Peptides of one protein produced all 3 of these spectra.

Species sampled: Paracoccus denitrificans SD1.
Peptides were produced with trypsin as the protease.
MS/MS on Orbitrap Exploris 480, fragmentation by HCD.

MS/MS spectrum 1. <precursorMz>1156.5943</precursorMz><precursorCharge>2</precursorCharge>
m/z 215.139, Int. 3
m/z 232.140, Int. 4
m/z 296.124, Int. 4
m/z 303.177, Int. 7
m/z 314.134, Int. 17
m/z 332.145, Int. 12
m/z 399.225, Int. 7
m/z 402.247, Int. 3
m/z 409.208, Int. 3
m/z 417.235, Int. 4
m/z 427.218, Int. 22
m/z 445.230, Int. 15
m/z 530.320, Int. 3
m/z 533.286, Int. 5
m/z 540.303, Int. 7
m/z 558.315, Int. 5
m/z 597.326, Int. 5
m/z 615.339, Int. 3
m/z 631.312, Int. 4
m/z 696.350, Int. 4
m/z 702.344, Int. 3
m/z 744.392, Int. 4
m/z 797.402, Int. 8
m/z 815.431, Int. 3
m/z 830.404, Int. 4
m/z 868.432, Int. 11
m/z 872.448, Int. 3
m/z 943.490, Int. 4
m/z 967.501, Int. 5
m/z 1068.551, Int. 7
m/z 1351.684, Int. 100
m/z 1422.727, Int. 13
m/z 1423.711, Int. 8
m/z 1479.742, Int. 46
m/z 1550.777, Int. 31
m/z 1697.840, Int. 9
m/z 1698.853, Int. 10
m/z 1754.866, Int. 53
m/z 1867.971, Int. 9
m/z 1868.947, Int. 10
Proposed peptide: ETTLIGFAGAPWTVATYMVAGR (99%)
Fragment assignments: 232.14: y2, 303.18: y3, 402.25: y4, 533.29: y5, 696.35: y6, 797.40: y7, 868.43: y8, 967.50: y9, 1068.55: y10, 1351.68: y12, 1422.73: y13, 1479.74: y14, 1550.78: y15, 1697.84: y16, 1754.87: y17, 332.15: b3, 445.23: b4, 558.32: b5, 615.34: b6, 314.13: b3-H2O, 427.22: b4-H2O, 540.30: b5-H2O, 597.33: b6-H2O, 744.39: b7-H2O, 815.43: b8-H2O, 872.45: b9-H2O, 943.49: b10-H2O, 417.24: a4, 530.32: a5, 215.14: internal TL, 1698.85: y16+i

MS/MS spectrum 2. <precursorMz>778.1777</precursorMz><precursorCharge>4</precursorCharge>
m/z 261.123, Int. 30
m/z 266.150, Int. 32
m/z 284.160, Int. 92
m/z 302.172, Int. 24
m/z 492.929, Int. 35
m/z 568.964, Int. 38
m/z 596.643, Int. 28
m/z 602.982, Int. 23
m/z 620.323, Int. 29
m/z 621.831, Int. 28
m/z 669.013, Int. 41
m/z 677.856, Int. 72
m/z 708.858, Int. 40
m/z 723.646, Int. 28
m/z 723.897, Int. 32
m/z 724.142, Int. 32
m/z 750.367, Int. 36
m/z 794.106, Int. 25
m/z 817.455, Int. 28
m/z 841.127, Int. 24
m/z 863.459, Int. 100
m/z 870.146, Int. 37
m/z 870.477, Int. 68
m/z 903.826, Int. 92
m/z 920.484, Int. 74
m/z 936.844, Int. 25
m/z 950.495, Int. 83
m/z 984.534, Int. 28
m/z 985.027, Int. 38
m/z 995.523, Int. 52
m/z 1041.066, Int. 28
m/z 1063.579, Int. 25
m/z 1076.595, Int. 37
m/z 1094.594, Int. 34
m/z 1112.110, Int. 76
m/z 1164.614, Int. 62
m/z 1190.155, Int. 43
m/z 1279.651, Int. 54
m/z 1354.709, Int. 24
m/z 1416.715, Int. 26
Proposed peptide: LSTVTSAAGVAALKPAAAIHDTLSPVYETVR (99%)
Fragment assignments: 863.46: y7, 950.50: y8, 1063.58: y9, 1164.61: y10, 1279.65: y11, 1416.72: y12, 708.86: y12²⁺, 920.48: y17²⁺, 984.53: y18²⁺, 1041.07: y19²⁺, 1076.60: y20²⁺, 1112.11: y21²⁺, 1190.16: y23²⁺, 817.46: y24³⁺, 841.13: y25³⁺, 870.15: y26³⁺, 903.83: y27³⁺, 936.84: y28³⁺, 302.17: b3, 284.16: b3-H2O, 870.48: y26³⁺+i, 985.03: y18²⁺+i

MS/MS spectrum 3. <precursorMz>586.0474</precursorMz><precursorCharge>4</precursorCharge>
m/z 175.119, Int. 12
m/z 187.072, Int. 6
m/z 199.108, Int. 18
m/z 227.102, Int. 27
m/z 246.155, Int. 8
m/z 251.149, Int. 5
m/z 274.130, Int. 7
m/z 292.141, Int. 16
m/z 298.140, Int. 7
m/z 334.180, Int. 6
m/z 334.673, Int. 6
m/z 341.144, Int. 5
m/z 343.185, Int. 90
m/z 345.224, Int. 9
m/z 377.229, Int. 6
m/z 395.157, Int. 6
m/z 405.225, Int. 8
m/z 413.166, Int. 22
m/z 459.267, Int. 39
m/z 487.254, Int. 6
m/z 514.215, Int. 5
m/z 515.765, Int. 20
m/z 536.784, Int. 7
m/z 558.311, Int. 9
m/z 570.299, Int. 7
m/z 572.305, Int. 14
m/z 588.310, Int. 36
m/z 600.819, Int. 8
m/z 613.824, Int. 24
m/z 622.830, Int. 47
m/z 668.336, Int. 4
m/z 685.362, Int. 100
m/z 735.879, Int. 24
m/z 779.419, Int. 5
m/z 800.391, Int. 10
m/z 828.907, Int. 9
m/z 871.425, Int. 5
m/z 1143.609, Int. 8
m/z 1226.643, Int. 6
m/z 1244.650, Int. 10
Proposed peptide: GPHIFNLGHGITPEADPENVAR (99%)
Fragment assignments: 175.12: y1, 246.16: y2, 345.22: y3, 459.27: y4, 588.31: y5, 685.36: y6, 343.19: y6²⁺, 800.39: y7, 871.43: y8, 292.14: b3, 405.23: b4, 779.42: b7, 487.25: b9²⁺, 515.77: b10²⁺, 1143.61: b11, 572.31: b11²⁺, 1244.65: b12, 622.83: b12²⁺, 735.88: b14²⁺, 828.91: b16²⁺, 570.30: y5-H2O, 668.34: y6-NH3, 334.18: y6-H2O²⁺, 334.67: y6-NH3²⁺, 274.13: b3-H2O, 1226.64: b12-H2O, 613.82: b12-H2O²⁺, 377.23: a4, 187.07: internal AD, 199.11: internal TP, 227.10: internal PE, 251.15: internal HI, 298.14: internal PEA, 341.14: internal PEN, 413.17: internal PEAD

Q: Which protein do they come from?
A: Uroporphyrinogen decarboxylase (hemE, A1B852).

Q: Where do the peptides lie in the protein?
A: LSTVTSAAGVAALKPAAAIHDTLSPVYETVR (96-126), ETTLIGFAGAPWTVATYMVAGR (135-156), GPHIFNLGHGITPEADPENVAR (314-335).

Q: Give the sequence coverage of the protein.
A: 22% of the sequence (75 out of 342 residues).